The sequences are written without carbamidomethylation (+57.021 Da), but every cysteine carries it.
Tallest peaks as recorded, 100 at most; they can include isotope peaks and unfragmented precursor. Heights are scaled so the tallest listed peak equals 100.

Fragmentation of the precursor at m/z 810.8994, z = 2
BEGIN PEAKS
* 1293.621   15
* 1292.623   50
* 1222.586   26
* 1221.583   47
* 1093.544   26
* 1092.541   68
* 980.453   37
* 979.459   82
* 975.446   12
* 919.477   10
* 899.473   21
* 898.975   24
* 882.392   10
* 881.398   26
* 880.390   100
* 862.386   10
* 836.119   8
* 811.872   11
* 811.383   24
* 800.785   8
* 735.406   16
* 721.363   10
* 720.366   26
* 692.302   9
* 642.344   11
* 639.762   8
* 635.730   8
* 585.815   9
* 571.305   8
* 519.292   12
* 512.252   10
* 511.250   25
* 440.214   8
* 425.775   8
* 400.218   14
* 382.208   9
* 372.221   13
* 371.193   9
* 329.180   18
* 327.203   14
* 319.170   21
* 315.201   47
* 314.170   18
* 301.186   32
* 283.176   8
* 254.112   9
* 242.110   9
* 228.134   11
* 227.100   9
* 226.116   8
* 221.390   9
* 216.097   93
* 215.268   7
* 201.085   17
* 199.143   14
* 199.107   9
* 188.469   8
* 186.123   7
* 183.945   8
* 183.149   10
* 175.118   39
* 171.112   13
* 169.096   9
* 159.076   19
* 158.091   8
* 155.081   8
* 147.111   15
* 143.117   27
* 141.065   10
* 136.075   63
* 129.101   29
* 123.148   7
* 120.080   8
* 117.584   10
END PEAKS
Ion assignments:
* 175.12 = y1
* 319.17 = y3
* 519.29 = y5
* 720.37 = y7
* 880.39 = y8
* 979.46 = y9
* 1092.54 = y10
* 1221.58 = y11
* 1292.62 = y12
* 159.08 = b2
* 216.10 = b3
* 329.18 = b4
* 400.22 = b5
* 642.34 = b7
* 158.09 = y1-17
* 862.39 = y8-18
* 141.07 = b2-18
* 382.21 = b5-18
* 511.25 = b6-18
* 301.19 = a4
* 372.22 = a5
* 143.12 = internal GL-28
* 171.11 = internal GL
* 201.09 = internal AE
* 228.13 = internal GGL
* 314.17 = internal LAE
* 371.19 = internal GLAE
* 512.25 = b6-18 iso1
* 721.36 = y7 iso1
* 881.40 = y8 iso1
* 1093.54 = y10 iso1
* 1222.59 = y11 iso1
* 1293.62 = y12 iso1
Peptide: TGGLAELVCSNSLGSR, high
Modifications: only the fixed ones
Chemical formula: C65H113N21O25S
Calculated monoisotopic mass: 1619.7937 Da
Bonds covered: 11 of 15
Protein's organism: Nitrospira moscoviensis
Residues whose order the peaks leave open: T1-G2, S10-N11, S12-L13, G14-S15

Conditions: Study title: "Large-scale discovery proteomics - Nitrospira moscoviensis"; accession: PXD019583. Sample: Nitrospira moscoviensis. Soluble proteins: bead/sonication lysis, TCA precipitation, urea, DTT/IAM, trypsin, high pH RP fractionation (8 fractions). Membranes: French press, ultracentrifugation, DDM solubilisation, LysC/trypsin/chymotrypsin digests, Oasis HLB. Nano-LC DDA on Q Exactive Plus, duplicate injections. Sample conditions: run type: fraction series; strain: M-1; genome: NZ_CP011801.1; material: cells; medium: NOB mineral salts medium with nitrite; setting: membrane bioreactor, steady state; extract: soluble protein fraction, high pH reversed-phase fractionated; fraction: high pH fraction 6. The digest was prepared with trypsin.